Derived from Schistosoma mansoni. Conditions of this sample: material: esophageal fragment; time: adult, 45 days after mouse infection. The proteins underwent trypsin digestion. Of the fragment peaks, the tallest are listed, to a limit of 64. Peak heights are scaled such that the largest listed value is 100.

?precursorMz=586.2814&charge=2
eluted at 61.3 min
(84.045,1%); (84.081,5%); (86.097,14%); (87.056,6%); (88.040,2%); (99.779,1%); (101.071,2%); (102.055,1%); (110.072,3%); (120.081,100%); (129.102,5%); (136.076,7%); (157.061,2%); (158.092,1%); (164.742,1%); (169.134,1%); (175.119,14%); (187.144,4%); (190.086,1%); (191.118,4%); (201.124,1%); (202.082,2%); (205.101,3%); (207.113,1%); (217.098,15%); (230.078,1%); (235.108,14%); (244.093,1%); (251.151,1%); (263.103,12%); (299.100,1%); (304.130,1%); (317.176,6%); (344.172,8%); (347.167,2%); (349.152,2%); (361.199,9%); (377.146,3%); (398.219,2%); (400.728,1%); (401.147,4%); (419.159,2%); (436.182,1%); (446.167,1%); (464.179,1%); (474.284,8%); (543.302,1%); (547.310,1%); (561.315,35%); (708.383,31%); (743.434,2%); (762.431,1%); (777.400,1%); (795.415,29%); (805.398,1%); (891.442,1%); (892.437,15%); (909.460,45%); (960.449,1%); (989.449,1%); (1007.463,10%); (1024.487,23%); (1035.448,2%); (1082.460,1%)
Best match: FDNSFSLWR
Confidence: 99%
PTMs: none; Matched intensity: 81%; Cleavages seen: 8 of 8
Fragment assignments:
m/z 175.119: y1
m/z 361.199: y2
m/z 474.284: y3
m/z 561.315: y4
m/z 708.383: y5
m/z 795.415: y6
m/z 909.460: y7
m/z 1024.487: y8
m/z 263.103: b2
m/z 377.146: b3
m/z 464.179: b4
m/z 158.092: y1-NH3
m/z 344.172: y2-NH3
m/z 543.302: y4-H2O
m/z 777.400: y6-H2O
m/z 891.442: y7-H2O
m/z 892.437: y7-NH3
m/z 1007.463: y8-NH3
m/z 446.167: b4-H2O
m/z 235.108: a2
m/z 349.152: a3
m/z 436.182: a4
m/z 201.124: internal-SL
m/z 202.082: internal-NS
m/z 230.078: internal-DN
m/z 86.097: imm L/I
m/z 87.056: imm N
m/z 88.040: imm D
m/z 120.081: imm F